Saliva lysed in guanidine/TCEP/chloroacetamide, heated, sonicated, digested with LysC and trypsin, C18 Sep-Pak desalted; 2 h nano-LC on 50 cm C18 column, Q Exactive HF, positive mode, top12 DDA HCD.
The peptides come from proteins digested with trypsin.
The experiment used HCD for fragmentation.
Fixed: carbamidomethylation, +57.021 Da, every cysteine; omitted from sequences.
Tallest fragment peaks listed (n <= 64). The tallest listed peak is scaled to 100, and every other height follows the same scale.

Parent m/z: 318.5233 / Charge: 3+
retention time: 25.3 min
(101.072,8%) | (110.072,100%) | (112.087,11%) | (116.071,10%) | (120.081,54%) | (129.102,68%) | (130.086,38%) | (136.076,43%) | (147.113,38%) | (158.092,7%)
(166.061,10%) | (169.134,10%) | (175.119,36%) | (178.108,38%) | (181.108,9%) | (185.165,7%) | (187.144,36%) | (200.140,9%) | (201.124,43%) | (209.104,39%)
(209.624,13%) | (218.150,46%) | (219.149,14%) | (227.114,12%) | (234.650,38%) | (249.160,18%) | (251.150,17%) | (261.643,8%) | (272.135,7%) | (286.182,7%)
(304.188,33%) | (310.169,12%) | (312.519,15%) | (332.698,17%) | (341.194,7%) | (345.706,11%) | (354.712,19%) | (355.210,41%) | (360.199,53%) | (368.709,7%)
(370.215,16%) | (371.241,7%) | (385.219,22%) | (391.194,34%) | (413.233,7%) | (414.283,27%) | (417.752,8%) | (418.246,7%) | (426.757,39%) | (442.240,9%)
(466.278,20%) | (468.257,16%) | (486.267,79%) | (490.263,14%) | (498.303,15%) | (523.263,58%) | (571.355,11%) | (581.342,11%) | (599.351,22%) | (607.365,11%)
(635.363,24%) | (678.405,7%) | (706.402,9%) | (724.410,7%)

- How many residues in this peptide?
  Residues: 8.

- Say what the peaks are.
  110.072,immonium H
486.267,b4
129.102,y1-H2O
360.199,b6-NH3++
218.150,y2
201.124,y2-NH3
355.210,y3
426.757,y7++
209.104,int(HA)
147.113,y1
234.650,y4++
178.108,y3++
130.086,y1-NH3
187.144,a2
385.219,int(LRD)
599.351,b5
251.150,int(LH)
370.215,y6++
468.257,b4-H2O
498.303,int(LRDL)
312.519,prec-H2O+++
581.342,b5-H2O
112.087,immonium R-NH3
571.355,a5
181.108,int(HA-CO)
200.140,y2-H2O
417.752,y7-H2O++
418.246,y7-NH3++
368.709,b6++
371.241,b3
272.135,int(RD)

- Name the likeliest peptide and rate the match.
  TLRDLHAK
Probability: 99%

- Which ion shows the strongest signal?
  m/z: 110.072 | Ion: immonium H | Description: the immonium ion of histidine